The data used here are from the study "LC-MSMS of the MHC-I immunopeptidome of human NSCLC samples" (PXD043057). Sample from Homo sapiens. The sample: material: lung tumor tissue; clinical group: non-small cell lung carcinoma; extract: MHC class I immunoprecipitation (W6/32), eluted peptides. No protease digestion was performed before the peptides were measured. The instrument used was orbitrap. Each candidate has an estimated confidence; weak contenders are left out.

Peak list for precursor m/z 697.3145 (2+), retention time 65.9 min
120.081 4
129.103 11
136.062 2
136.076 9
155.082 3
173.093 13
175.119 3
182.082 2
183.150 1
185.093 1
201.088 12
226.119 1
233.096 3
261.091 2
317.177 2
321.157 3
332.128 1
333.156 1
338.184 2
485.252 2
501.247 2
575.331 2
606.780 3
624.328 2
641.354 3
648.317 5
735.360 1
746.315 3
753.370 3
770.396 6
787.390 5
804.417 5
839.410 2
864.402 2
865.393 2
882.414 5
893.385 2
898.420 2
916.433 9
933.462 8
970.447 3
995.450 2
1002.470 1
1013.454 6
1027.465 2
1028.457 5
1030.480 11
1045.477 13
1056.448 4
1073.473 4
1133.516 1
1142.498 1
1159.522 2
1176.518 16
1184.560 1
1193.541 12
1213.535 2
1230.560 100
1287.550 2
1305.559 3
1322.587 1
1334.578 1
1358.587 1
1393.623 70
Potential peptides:
1. AEMEERFYRY (99%)
Chemical formula: C62H88N16O19S
Matched intensity: 52%
Backbone bonds with an ion: 9 of 9
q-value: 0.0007
Protein: Chromodomain-helicase-DNA-binding protein 4 (CHD4, Q14839)
Protein positions: 606-615
Stretches of unproven order: none
Fragment assignments:
ion	m/z
y1	182.082
y2	338.184
y3	501.247
y4	648.317
y5	804.417
y6	933.462
y8	1193.541
y9	1322.587
b2	201.088
b3	332.128
b6	746.315
b7	893.385
b8	1056.448
b9^2	606.780
y2-NH3	321.157
y5-NH3	787.390
y6-NH3	916.433
y7-NH3	1045.477
y8-NH3	1176.518
y9-NH3	1305.559
a2	173.093
a7	865.393
a8	1028.457
prec	1393.623
F immonium	120.081
Y immonium	136.076